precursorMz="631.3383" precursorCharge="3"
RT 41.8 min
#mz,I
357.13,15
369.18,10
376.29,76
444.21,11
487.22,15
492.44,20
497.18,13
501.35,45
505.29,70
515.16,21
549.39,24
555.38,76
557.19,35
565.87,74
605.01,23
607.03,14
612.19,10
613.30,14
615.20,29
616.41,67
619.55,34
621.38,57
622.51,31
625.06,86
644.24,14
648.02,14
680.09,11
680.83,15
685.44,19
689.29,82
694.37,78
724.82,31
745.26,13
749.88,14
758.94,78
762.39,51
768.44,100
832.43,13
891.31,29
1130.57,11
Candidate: DLQSAEK(tmt)EEQEK(tmt)
Confidence: 99%
Theoretical neutral mass: 1890.9940 Da | Precursor mass error: -0.5 ppm | Source protein: Synaptotagmin-1 (Syt1, P46096) | Organism: Mus musculus | Residues whose order the peaks leave open: D1-L2, E9-Q10
Marked peaks:
* 357.13 = b3
* 376.29 = y1
* 444.21 = b4
* 487.22 = a5 or y2-H2O
* 492.44 = b7-H2O^2
* 497.18 = b5-H2O
* 501.35 = b7^2
* 505.29 = y2
* 515.16 = b5
* 555.38 = y10^3
* 565.87 = b8^2
* 621.38 = b9-H2O^2
* 625.06 = y6^2
* 644.24 = b6
* 680.83 = y7-NH3^2 or y7-H2O^2
* 685.44 = b10-H2O^2
* 689.29 = y7^2
* 694.37 = b10^2
* 724.82 = y8^2
* 749.88 = b11-H2O^2
* 758.94 = b11^2
* 762.39 = y4
* 768.44 = y9^2
* 832.43 = y10^2
* 891.31 = y5
* 1130.57 = b8

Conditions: organism=Mus musculus. The protease here was trypsin. Frag. method: CID. Fragment tolerance: 0.5 m/z.